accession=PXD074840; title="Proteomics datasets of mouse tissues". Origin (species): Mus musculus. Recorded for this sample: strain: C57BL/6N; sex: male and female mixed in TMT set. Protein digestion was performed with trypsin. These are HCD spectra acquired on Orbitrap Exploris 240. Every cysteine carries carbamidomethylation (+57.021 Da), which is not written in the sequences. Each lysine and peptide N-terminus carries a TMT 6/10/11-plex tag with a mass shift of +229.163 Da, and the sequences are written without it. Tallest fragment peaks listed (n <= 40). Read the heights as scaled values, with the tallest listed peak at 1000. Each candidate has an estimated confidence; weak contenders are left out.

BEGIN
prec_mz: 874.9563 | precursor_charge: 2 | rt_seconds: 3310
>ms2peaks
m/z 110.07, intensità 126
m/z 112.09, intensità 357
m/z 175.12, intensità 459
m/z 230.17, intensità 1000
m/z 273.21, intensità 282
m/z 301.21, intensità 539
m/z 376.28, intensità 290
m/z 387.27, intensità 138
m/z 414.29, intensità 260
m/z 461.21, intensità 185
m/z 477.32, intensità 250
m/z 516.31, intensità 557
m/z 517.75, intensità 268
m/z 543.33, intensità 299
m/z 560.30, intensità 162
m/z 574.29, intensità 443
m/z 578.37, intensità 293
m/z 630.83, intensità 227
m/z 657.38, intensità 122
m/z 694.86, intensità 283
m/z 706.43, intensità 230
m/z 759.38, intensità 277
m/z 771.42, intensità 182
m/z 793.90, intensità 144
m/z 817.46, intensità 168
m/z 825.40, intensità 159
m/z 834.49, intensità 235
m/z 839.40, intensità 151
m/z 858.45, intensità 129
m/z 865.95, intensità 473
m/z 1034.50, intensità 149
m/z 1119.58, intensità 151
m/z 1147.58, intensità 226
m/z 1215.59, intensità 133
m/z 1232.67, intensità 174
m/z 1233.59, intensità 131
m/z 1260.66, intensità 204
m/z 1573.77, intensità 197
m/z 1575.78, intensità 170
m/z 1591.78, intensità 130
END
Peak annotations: y1+ at 175.12, y3+ at 387.27, y4+ at 516.31, b1+ at 301.21, b2+ at 414.29, b3+ at 543.33, b4+ at 657.38, b5+ at 771.42, b9+ at 1233.59, b9-H2O+ at 1215.59, a1+ at 273.21, parent-H2O++ at 865.95, imm. R-NH3 at 112.09, intact tag at 230.17
Proposed peptides:
1) ALENNM[Oxidation]SLDEIVR, probability 99%
Formula: C70[13C]4H126N19[15N]O26S
Precursor mass error: +0.2 ppm
Protein match: Carbamoyl-phosphate synthase [ammonia], mitochondrial (Cps1, Q8C196)
Location: 857-869
Taxon: Mus musculus